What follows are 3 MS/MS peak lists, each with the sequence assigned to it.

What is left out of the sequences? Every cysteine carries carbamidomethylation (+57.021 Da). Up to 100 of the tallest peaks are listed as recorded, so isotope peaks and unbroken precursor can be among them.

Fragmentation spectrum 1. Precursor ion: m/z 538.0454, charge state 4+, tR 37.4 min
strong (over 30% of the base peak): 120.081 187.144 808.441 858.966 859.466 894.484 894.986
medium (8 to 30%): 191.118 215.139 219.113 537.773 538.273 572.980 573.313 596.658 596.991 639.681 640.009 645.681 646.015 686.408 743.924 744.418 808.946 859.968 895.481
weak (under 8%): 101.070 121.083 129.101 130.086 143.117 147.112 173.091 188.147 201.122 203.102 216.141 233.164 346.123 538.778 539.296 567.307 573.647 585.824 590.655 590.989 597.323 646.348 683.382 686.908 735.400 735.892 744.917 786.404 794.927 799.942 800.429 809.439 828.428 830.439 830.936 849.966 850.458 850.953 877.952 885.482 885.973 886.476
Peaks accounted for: 147.112 -> y1, 686.408 -> y12^2, 743.924 -> y13^2, 808.441 -> y14^2, 858.966 -> y15^2, 572.980 -> y15^3, 894.484 -> y16^2, 596.658 -> y16^3, 645.681 -> y17^3, 683.382 -> y18^3, 215.139 -> b2, 129.101 -> y1-H2O, 130.086 -> y1-NH3, 849.966 -> y15-H2O^2, 885.482 -> y16-H2O^2, 885.973 -> y16-NH3^2, 187.144 -> a2, 173.091 -> internal AT, 191.118 -> internal FA-CO, 201.122 -> internal SL, 219.113 -> internal FA, 346.123 -> internal TED, 101.070 -> immonium Q, 120.081 -> immonium F, 121.083 -> immonium F iso1, 188.147 -> a2 iso1, 216.141 -> b2 iso1, 573.313 -> y15^3 iso1, 573.647 -> y15^3 iso2, 596.991 -> y16^3 iso1, 597.323 -> y16^3 iso2, 646.015 -> y17^3 iso1, 646.348 -> y17^3 iso2, 686.908 -> y12^2 iso1, 808.946 -> y14^2 iso1, 859.466 -> y15^2 iso1, 859.968 -> y15^2 iso2, 886.476 -> y16-NH3^2 iso1, 894.986 -> y16^2 iso1, 895.481 -> y16^2 iso2
Possible identities:
1. TLFATEDALEVRRQSLATK, 0.90

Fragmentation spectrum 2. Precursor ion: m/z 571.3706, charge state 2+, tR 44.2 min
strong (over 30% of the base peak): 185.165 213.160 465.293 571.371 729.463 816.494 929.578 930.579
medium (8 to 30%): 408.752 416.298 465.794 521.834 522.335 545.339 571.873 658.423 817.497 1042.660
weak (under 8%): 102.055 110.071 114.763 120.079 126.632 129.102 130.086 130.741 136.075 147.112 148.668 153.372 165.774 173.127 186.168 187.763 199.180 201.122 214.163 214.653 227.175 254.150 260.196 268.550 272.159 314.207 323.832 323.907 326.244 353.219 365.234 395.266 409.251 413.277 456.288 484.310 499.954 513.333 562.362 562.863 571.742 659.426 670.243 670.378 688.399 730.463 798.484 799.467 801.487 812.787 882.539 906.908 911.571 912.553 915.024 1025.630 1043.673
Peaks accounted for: 147.112 -> y1, 260.196 -> y2, 416.298 -> y3, 545.339 -> y4, 658.423 -> y5, 729.463 -> y6, 365.234 -> y6^2, 816.494 -> y7, 408.752 -> y7^2, 929.578 -> y8, 465.293 -> y8^2, 1042.660 -> y9, 521.834 -> y9^2, 213.160 -> b2, 326.244 -> b3, 413.277 -> b4, 484.310 -> b5, 882.539 -> b8, 129.102 -> y1-H2O, 130.086 -> y1-NH3, 798.484 -> y7-H2O, 799.467 -> y7-NH3, 911.571 -> y8-H2O, 912.553 -> y8-NH3, 456.288 -> y8-H2O^2, 1025.630 -> y9-NH3, 395.266 -> b4-H2O, 185.165 -> a2, 562.362 -> prec-H2O^2, 571.371 -> prec^2, 173.127 -> internal LS-CO, 199.180 -> internal LL-CO, 201.122 -> internal LS, 227.175 -> internal LL, 254.150 -> internal LSA-H2O, 272.159 -> internal LSA, 314.207 -> internal LLS, 102.055 -> immonium E, 186.168 -> a2 iso1, 214.163 -> b2 iso1, 409.251 -> y7^2 iso1, 465.794 -> y8^2 iso1, 522.335 -> y9^2 iso1, 562.863 -> prec-H2O^2 iso1, 571.873 -> prec^2 iso1, 659.426 -> y5 iso1, 730.463 -> y6 iso1, 817.497 -> y7 iso1, 930.579 -> y8 iso1
Possible identities:
1. VLLSALERLK, 0.99

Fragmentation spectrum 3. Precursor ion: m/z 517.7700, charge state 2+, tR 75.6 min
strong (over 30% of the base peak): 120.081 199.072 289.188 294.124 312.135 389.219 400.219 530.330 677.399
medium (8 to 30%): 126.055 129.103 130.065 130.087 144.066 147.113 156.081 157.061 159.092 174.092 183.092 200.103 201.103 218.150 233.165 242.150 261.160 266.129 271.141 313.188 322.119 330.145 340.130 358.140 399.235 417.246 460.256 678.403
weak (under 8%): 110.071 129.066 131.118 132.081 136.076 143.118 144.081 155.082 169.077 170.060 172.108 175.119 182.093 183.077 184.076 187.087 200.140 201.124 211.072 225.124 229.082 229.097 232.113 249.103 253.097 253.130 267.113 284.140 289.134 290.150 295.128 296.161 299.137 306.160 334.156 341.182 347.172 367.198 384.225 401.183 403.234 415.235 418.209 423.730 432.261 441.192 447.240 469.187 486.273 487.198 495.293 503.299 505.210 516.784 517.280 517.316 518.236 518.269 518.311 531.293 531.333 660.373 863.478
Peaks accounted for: 147.113 -> y1, 218.150 -> y2, 289.188 -> y3, 417.246 -> y4, 530.330 -> y5, 677.399 -> y6, 863.478 -> y7, 358.140 -> b2, 505.210 -> b3, 129.103 -> y1-H2O, 130.087 -> y1-NH3, 200.140 -> y2-H2O, 201.124 -> y2-NH3, 399.235 -> y4-H2O, 400.219 -> y4-NH3, 660.373 -> y6-NH3, 423.730 -> y7-NH3^2, 340.130 -> b2-H2O, 487.198 -> b3-H2O, 144.066 -> a1, 330.145 -> a2, 172.108 -> internal QA-CO, 200.103 -> internal QA, 233.165 -> internal FL-CO, 242.150 -> internal LQ, 261.160 -> internal FL, 271.141 -> internal QAA, 306.160 -> internal WF-CO, 313.188 -> internal LQA, 334.156 -> internal WF, 384.225 -> internal LQAA, 389.219 -> internal FLQ, 447.240 -> internal WFL, 460.256 -> internal FLQA, 120.081 -> immonium F, 159.092 -> immonium W, 531.333 -> y5 iso1, 678.403 -> y6 iso1
Possible identities:
1. (ac)-EWFLQAAK, 0.99

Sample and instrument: Organism: Homo sapiens. Digestion enzyme: trypsin. Fragmentation technique: HCD.